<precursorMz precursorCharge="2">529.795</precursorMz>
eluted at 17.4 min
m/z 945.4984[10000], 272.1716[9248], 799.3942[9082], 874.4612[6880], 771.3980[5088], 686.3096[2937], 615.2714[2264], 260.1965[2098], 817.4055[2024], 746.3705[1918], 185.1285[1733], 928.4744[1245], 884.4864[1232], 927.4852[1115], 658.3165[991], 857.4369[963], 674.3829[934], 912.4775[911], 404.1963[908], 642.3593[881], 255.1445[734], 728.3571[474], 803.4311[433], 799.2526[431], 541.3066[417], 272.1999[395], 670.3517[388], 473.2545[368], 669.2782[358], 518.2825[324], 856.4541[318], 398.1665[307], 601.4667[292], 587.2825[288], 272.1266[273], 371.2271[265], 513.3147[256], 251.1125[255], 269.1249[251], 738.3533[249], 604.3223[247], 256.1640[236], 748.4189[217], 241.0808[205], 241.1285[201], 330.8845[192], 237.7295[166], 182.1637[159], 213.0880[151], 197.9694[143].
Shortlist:
1. IAAEREELK [0.50]
2. IAAEREEIK [0.50]
These differ only by I and L, which have the same mass.
Explained peaks for the leading candidate:
b(2)	185.1285
b(3)	256.1640
y(2)	260.1965
y(3)-18	371.2271
y(8)^2+	473.2545
a(5)	513.3147
y(4)	518.2825
b(5)	541.3066
a(6)	642.3593
b(6)	670.3517
y(5)	674.3829
a(7)	771.3980
b(7)	799.3942
y(6)	803.4311
y(7)-18	856.4541
y(7)-17	857.4369
y(7)	874.4612
a(8)	884.4864
b(8)	912.4775
y(8)-18	927.4852
y(8)-17	928.4744
y(8)	945.4984

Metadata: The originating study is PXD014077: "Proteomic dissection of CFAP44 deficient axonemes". Sample source (organism): Leishmania mexicana MHOM/GT/2001/U1103. Recorded for this sample: strain: MHOM/GT/2001/U1103 Cas9 T7; material: flagellar skeletons (axonemes) of promastigotes; genotype: parental (Cas9 T7); extract: detergent- and salt-insoluble flagellar skeleton fraction. Protein cleavage by trypsin. The spectra come from Q Exactive, and fragmentation was by HCD.